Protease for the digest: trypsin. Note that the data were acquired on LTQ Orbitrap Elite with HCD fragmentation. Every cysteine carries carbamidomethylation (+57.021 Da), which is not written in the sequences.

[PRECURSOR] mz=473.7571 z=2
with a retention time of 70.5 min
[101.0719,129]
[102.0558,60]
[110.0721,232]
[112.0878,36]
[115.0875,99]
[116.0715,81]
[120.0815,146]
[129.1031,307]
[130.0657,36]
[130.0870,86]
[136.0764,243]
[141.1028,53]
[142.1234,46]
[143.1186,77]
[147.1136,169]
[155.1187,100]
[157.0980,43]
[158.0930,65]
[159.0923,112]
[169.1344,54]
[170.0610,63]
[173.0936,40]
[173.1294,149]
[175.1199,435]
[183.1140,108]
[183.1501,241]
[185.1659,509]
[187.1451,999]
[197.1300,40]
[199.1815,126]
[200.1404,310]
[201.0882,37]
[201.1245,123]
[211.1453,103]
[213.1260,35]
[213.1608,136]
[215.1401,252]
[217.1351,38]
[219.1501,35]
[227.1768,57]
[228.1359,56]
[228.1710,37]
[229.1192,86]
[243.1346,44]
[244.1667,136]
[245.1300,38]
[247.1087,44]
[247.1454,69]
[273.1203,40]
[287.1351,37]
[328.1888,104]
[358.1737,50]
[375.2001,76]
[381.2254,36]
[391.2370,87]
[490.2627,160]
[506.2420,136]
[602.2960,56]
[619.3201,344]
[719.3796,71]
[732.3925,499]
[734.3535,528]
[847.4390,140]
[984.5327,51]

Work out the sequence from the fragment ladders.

For precursor m/z 473.7571 and charge 2+: neutral mass 945.500 Da.

y ions read from the C-terminal end; the starting point is water plus a proton (19.018):
y1 175.1199: +156.1021 = R
y3 375.2001: +200.0802 = a gap consistent with A + E
y4 506.2420: +131.0419 = M
y5 619.3201: +113.0781 = L/I
y6 734.3535: +115.0334 = D
y7 847.4390: +113.0855 = L/I
The last y ion falls 99.07 short of MH+, which corresponds to V

b series, N-terminal residue first, counted from a proton (1.007):
b2 213.1608: +212.1535 = a gap consistent with L/I + V
b3 328.1888: +115.0280 = D

The steps fix VLDLM[gap 200.0802]R, where a mass stands for residues that they leave open. I and L are not distinguished.

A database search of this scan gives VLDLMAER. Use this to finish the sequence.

200.0802: AE, 200.080 by calculation
Total: 945.495 Da calculated, 945.500 Da from the precursor.

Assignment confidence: secure
Assignments: immonium E = 102.0558, immonium R-NH3 = 112.0878, y1-NH3 = 158.0930, y1 = 175.1199, a2 = 185.1659, b2 = 213.1608, y2-NH3 = 287.1351, b3 = 328.1888, y3-NH3 = 358.1737, y3 = 375.2001, y4 = 506.2420, y5-NH3 = 602.2960, y5 = 619.3201, y6 = 734.3535, y7 = 847.4390